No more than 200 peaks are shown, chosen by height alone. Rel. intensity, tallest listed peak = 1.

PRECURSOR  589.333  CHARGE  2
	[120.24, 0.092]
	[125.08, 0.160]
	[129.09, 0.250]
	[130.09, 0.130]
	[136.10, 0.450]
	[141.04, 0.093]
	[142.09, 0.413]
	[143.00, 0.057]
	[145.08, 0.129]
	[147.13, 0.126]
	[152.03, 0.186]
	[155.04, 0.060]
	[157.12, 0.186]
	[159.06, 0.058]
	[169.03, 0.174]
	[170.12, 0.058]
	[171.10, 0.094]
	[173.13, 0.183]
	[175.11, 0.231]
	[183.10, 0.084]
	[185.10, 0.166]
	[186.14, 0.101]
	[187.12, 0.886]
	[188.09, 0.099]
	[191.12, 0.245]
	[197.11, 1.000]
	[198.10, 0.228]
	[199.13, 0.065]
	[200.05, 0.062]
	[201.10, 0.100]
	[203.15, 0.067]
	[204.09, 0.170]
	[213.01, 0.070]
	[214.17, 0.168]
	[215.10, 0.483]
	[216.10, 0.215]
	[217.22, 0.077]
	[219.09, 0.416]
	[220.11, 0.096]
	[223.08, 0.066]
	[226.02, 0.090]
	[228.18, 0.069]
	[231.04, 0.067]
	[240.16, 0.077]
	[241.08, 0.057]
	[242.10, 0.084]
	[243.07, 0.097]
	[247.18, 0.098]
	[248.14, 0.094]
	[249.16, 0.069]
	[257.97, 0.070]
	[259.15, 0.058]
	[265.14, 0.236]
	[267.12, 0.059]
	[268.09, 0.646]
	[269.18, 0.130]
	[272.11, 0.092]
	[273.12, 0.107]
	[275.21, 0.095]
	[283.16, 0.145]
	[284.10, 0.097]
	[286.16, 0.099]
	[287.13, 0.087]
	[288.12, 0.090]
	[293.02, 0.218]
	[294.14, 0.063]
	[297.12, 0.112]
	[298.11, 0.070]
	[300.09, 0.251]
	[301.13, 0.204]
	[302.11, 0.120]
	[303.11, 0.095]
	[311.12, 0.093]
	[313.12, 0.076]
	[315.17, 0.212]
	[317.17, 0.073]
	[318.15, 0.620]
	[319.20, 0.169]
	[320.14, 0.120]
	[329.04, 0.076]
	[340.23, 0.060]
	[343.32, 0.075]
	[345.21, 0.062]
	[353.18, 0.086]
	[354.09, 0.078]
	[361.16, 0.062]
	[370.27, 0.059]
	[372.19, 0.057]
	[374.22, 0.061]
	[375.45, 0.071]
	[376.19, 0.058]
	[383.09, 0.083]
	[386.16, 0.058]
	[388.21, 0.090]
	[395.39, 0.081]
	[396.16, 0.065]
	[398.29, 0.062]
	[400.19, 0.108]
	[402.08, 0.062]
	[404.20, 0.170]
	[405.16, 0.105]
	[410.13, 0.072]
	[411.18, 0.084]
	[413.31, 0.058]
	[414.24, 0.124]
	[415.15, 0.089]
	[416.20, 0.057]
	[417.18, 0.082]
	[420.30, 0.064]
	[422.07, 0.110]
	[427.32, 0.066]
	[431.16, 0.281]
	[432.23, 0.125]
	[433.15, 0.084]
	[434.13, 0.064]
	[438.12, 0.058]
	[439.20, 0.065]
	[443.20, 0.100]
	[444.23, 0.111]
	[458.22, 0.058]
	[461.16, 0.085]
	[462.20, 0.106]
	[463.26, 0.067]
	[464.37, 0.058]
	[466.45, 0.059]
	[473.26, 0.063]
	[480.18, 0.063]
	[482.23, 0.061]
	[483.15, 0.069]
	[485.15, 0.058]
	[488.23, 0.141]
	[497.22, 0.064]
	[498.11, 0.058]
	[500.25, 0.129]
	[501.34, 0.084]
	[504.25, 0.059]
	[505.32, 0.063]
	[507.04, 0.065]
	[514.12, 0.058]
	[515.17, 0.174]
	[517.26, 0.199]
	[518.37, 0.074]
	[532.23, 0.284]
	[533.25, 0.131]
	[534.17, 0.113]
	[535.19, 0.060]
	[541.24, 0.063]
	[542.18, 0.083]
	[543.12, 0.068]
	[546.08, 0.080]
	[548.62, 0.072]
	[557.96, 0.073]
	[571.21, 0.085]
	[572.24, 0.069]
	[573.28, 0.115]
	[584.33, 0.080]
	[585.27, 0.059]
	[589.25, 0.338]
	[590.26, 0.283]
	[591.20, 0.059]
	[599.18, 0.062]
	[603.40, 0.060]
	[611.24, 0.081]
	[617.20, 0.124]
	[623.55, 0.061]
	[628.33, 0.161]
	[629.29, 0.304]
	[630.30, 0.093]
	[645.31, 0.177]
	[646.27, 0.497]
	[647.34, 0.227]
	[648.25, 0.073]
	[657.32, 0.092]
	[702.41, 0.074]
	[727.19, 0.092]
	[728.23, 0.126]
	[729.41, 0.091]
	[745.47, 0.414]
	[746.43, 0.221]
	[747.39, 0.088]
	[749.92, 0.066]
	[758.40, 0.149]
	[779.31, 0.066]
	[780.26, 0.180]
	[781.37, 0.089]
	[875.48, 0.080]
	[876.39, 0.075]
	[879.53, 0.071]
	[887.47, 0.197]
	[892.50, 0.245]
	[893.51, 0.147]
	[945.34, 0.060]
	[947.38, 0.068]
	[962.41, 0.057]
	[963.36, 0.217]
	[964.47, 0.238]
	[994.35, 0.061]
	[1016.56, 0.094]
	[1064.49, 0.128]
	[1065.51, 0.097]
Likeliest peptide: LTAM(ox)VLEKTR - 99%
PTMs: oxidation on M4
Theoretical neutral mass: 1176.6536 Da
Explained intensity: 26%
Bonds covered: 8 of 9
Precursor neutral mass: 1176.651 Da
Order not fixed by the main ion series: K8-T9
Assigned peaks: 197.11 b2-H2O; 187.12 a2; 268.09 b3-H2O; 646.27 y5; 215.10 b2; 745.47 y6; 629.29 y5-NH3; 532.23 b5; 892.50 y7; 175.11 y1; 647.34 y5 isotope; 746.43 y6 isotope; 157.12 y1-H2O; 645.31 b6; 404.20 y3; 893.51 y7 isotope; 533.25 y4; 1064.49 y9; 286.16 b3; 1065.51 y9 isotope; 630.30 y5-NH3 isotope; 433.15 b4; 875.48 y7-NH3

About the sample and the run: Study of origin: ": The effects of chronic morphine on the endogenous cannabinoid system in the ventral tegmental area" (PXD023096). The sample material stems from Rattus norvegicus. Conditions of this sample: strain: Sprague Dawley; material: ventral tegmental area tissue; extract: RIPA lysate, SDS-PAGE in-gel trypsin digest. Acquired on Orbitrap Fusion Lumos. Fragment tolerance: 0.5 m/z.